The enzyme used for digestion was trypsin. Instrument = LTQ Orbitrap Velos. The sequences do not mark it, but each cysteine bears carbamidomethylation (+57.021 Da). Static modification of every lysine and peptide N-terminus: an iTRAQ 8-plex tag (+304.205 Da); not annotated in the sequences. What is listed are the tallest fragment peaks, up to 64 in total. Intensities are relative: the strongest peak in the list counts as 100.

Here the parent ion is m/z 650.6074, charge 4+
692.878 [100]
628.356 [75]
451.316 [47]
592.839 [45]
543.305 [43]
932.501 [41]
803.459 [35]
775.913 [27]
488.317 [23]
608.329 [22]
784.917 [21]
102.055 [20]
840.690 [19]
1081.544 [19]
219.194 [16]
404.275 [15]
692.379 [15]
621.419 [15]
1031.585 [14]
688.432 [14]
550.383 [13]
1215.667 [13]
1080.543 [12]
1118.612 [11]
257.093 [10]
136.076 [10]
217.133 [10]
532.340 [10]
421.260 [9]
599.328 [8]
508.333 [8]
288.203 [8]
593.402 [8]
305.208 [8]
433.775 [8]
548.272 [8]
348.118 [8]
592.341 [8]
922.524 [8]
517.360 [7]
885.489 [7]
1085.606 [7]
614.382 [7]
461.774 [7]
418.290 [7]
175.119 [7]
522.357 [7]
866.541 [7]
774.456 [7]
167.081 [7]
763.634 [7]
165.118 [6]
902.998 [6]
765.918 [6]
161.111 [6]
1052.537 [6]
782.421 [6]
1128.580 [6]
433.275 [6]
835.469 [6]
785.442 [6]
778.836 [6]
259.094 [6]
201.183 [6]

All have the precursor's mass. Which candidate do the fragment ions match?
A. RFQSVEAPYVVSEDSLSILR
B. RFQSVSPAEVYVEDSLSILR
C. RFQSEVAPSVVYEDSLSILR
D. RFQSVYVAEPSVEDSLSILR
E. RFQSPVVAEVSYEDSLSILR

D - RFQSVYVAEPSVEDSLSILR.

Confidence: 99%
Peak identities: y1 = 175.12, y2 = 288.20, y4 = 488.32, y6 = 688.43, y7 = 803.46, y8 = 932.50, y9 = 1031.59, y10 = 1118.61, y11 = 1215.67, y11^2 = 608.33, b5^2 = 461.77, b6 = 1085.61, b6^2 = 543.31, b7^2 = 592.84, b8^2 = 628.36, b9^2 = 692.88, b11^2 = 784.92, y7-H2O = 785.44, y11-H2O^2 = 599.33, b11-H2O^2 = 775.91, imm(E) = 102.06, imm(Y) = 136.08